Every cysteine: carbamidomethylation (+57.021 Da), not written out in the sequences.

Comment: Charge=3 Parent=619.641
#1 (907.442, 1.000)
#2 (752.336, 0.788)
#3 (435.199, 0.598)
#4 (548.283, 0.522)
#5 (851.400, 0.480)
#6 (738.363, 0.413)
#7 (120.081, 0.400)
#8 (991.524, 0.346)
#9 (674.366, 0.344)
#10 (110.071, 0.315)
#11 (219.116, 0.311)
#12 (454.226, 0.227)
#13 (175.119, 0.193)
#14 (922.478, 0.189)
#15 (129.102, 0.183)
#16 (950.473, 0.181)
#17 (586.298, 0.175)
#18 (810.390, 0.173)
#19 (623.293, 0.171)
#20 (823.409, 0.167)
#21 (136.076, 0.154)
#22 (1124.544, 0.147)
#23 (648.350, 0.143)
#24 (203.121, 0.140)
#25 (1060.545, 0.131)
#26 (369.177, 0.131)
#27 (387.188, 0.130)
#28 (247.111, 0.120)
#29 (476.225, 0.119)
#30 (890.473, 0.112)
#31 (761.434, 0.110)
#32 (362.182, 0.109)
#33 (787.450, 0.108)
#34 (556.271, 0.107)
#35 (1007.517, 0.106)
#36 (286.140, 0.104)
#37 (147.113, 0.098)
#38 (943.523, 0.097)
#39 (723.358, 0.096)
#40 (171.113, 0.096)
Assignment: RGDFFEVVPSHTFYR
Certainty: 0.99
PTMs: none
Formula: C87H121N23O23
Calculated monoisotopic mass: 1855.9006 Da
Explained intensity: 52%
Protein: Anthranilate synthase (GQ588_07245, A0A857DHQ5)
Location: 260-274
Organism: Dehalobacter restrictus
Measured neutral mass: 1855.901 Da
Residues whose order the peaks leave open: R1-F4, T12-Y14
Interpreted peaks:
#1 (907.442, 1.000) <y7>
#2 (752.336, 0.788) <b6>
#3 (435.199, 0.598) <?>
#4 (548.283, 0.522) <?>
#5 (851.400, 0.480) <b7>
#6 (738.363, 0.413) <?>
#7 (120.081, 0.400) <imm(F)>
#8 (991.524, 0.346) <?>
#9 (674.366, 0.344) <?>
#10 (110.071, 0.315) <imm(H)>
#11 (219.116, 0.311) <?>
#12 (454.226, 0.227) <y7^2+>
#13 (175.119, 0.193) <y1>
#14 (922.478, 0.189) <a8>
#15 (129.102, 0.183) <?>
#16 (950.473, 0.181) <b8>
#17 (586.298, 0.175) <y4>
#18 (810.390, 0.173) <y6>
#19 (623.293, 0.171) <b5>
#20 (823.409, 0.167) <a7>
#21 (136.076, 0.154) <imm(Y)>
#22 (1124.544, 0.147) <?>
#23 (648.350, 0.143) <?>
#24 (203.121, 0.140) <?>
#25 (1060.545, 0.131) <?>
#26 (369.177, 0.131) <?>
#27 (387.188, 0.130) <?>
#28 (247.111, 0.120) <?>
#29 (476.225, 0.119) <b4>
#30 (890.473, 0.112) <?>
#31 (761.434, 0.110) <?>
#32 (362.182, 0.109) <y5^2+>
#33 (787.450, 0.108) <?>
#34 (556.271, 0.107) <?>
#35 (1007.517, 0.106) <?>
#36 (286.140, 0.104) <?>
#37 (147.113, 0.098) <?>
#38 (943.523, 0.097) <?>
#39 (723.358, 0.096) <y5>
#40 (171.113, 0.096) <?>

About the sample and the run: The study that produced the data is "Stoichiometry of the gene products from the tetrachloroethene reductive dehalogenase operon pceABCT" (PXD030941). Taxonomy: Dehalobacter restrictus. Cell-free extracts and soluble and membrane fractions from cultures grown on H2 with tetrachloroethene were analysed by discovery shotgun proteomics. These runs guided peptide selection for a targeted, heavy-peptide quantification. The digest was prepared with trypsin. The peptide ions were fragmented by HCD; the mass spectrometer was Orbitrap Exploris 480.